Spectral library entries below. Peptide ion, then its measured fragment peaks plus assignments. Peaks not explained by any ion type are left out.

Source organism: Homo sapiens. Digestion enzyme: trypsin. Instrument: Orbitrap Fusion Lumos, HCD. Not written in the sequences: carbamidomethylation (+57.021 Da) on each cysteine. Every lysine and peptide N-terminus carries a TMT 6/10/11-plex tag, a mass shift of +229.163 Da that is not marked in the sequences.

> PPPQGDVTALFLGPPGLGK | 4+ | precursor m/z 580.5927
pk 120.080 76.0 immonium F
pk 230.170 69.8 whole tag
pk 327.222 23.9 b1
pk 350.732 30.3 y5(2+)
pk 376.276 55.9 y1
pk 399.259 97.9 y6(2+)
pk 416.270 27.0 y2-NH3
pk 433.297 93.6 y2
pk 546.383 26.7 y3
pk 603.400 41.8 y4
pk 649.389 24.6 b4
pk 700.455 100.0 y5
pk 797.513 31.5 y6
pk 821.438 96.6 b6
pk 854.528 37.6 y7
pk 920.496 22.9 b7
Confidence: 0.99

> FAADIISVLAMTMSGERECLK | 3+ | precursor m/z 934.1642
pk 120.081 11.7 immonium F
pk 230.170 92.5 whole tag
pk 349.244 18.5 a1
pk 376.276 29.4 y1
pk 377.240 35.3 b1
pk 448.277 34.2 b2
pk 467.772 14.1 y5(2+)
pk 519.314 17.6 b3
pk 634.343 100.0 b4
pk 649.393 12.9 y3
pk 747.427 48.8 b5
pk 778.432 11.2 y4
pk 860.512 28.4 b6
pk 928.494 23.9 precursor-NH3(3+)
pk 928.835 44.6 precursor-NH3(3+) iso1
pk 929.527 21.8 b7-H2O
pk 947.544 18.2 b7
Confidence: 0.99

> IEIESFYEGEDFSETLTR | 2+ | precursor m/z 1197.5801
pk 120.080 7.7 immonium F
pk 136.076 6.4 immonium Y
pk 175.119 24.8 y1
pk 230.170 78.0 whole tag
pk 259.139 8.2 y2-NH3
pk 276.167 7.6 y2
pk 315.260 41.8 a1
pk 343.255 45.1 b1
pk 444.302 17.7 a2
pk 472.297 100.0 b2
pk 490.299 26.5 y4
pk 557.387 9.5 a3
pk 585.381 32.8 b3
pk 686.429 10.8 a4
pk 714.424 53.1 b4
pk 783.445 7.0 b5-H2O
pk 801.457 34.0 b5
pk 853.442 81.9 y7
pk 920.533 11.9 a6
pk 930.518 10.0 b6-H2O
pk 948.521 27.0 b6
pk 968.468 13.4 y8
pk 1111.588 18.6 b7
pk 1154.532 27.4 y10
pk 1240.628 21.4 b8
pk 1283.569 11.8 y11
pk 1446.636 9.4 y12
pk 1447.636 16.0 y12 iso1
pk 1680.746 7.6 y14
pk 1681.739 12.1 y14 iso1
Confidence: 0.99

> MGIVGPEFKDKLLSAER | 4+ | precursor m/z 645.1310
pk 175.118 76.0 y1
pk 230.169 77.5 whole tag
pk 361.211 17.2 b1
pk 418.232 29.9 b2
pk 503.322 17.5 a3
pk 523.332 68.2 y7(2+)
pk 531.317 66.0 b3
pk 555.676 36.4 y10(3+)
pk 630.382 29.5 b4
pk 631.042 29.4 y12(3+)
pk 640.626 21.2 precursor-H2O(4+)
pk 640.880 20.7 precursor-NH3(4+)
pk 641.131 25.9 precursor-NH3(4+) iso1
pk 650.050 19.1 y13(3+)
pk 650.382 25.7 y13(3+) iso1
pk 683.068 18.4 y14(3+)
pk 683.405 31.2 y14(3+) iso1
pk 687.407 30.6 b5
pk 739.773 26.1 y16(3+)
pk 758.787 17.0 b15(3+)
pk 766.934 39.9 b10(2+)
pk 801.800 57.6 b16(3+)
pk 802.135 100.0 b16(3+) iso1
pk 897.529 15.6 y11(2+)
pk 913.510 15.6 b7
pk 946.055 29.2 y12(2+)
pk 974.570 44.9 y13(2+)
pk 1024.100 18.2 y14(2+)
pk 1024.600 28.1 y14(2+) iso1
Confidence: 0.99

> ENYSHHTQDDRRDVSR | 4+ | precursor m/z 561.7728
pk 110.071 44.6 immonium H
pk 175.119 10.5 y1
pk 361.220 18.4 y3
pk 386.217 16.7 y6-NH3(2+)
pk 394.729 50.2 y6(2+)
pk 443.236 14.8 y7-H2O(2+)
pk 443.733 15.6 y7-NH3(2+)
pk 452.242 18.0 y7(2+)
pk 456.225 9.7 b2-NH3
pk 462.228 12.0 y11(3+)
pk 473.256 15.6 b2
pk 476.246 13.8 y4
pk 499.238 10.8 b6(2+)
pk 557.272 52.1 precursor-H2O(4+)
pk 557.522 100.0 precursor-NH3(4+)
pk 557.773 84.1 precursor-NH3(4+) iso1
pk 615.304 13.2 y10-H2O(2+)
pk 615.800 16.7 y10-NH3(2+)
pk 636.321 19.2 b3
pk 662.303 11.5 b9-H2O(2+)
pk 671.307 20.7 b9(2+)
pk 719.815 10.5 b10-H2O(2+)
pk 720.315 10.8 b10-H2O(2+) iso1
pk 723.353 44.4 b4
pk 728.821 20.5 b10(2+)
pk 832.414 11.9 a5
pk 860.410 42.9 b5
Confidence: 0.99

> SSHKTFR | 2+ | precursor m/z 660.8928
pk 175.119 18.7 y1
pk 230.170 23.9 whole tag
pk 317.202 6.5 b1
pk 404.235 6.3 b2
pk 449.780 4.6 b4(2+)
pk 500.304 4.6 b5(2+)
pk 513.300 4.0 a3
pk 541.295 5.0 b3
pk 573.831 7.3 b6(2+)
pk 651.887 28.6 precursor-H2O(2+)
pk 652.380 100.0 precursor-NH3(2+)
pk 780.500 4.3 y4
pk 898.557 4.4 b4
pk 917.543 4.6 y5
pk 1004.576 7.8 y6
Confidence: 0.99